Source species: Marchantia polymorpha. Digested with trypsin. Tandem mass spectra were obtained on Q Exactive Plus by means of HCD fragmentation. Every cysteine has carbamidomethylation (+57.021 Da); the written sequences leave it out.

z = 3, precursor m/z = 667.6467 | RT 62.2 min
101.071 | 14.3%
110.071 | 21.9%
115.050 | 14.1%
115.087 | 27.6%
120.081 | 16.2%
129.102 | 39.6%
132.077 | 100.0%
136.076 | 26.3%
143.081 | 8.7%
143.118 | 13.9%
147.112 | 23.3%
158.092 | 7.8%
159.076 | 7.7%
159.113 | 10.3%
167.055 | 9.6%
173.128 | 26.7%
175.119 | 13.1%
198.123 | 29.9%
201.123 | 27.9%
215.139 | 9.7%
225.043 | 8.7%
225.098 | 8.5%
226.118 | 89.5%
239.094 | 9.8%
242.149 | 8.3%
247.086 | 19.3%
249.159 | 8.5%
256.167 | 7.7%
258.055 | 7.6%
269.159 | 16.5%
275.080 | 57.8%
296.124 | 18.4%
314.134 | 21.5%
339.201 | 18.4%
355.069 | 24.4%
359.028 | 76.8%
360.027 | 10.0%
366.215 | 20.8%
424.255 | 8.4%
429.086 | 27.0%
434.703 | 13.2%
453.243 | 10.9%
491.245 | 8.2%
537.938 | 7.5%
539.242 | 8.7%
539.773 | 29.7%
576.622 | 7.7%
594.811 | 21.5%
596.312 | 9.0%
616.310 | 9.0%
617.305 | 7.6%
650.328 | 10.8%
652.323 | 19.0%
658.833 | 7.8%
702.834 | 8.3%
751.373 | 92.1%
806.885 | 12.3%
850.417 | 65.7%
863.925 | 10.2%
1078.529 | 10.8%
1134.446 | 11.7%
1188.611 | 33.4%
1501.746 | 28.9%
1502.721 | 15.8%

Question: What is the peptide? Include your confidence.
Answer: NCPQPSEPLQPHYSPHL
Confidence: very strong, 99%

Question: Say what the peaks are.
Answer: 101.071 imm. Q, 110.071 imm. H, 136.076 imm. Y, 247.086 a2, 258.055 b2-NH3, 269.159 y2, 275.080 b2, 296.124 internal PSE-H2O, 314.134 internal PSE, 339.201 internal PLQ, 366.215 y3, 453.243 y4, 539.242 internal PQPSE, 594.811 y10 2+, 616.310 y5, 650.328 y11-H2O 2+, 751.373 y13 2+, 806.885 y14-NH3 2+, 850.417 y7, 863.925 y15 2+, 1188.611 y10, 1501.746 y13

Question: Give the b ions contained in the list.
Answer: b2.

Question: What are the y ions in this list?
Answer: y2, y3, y4, y5, y7, y10, y13 and y15.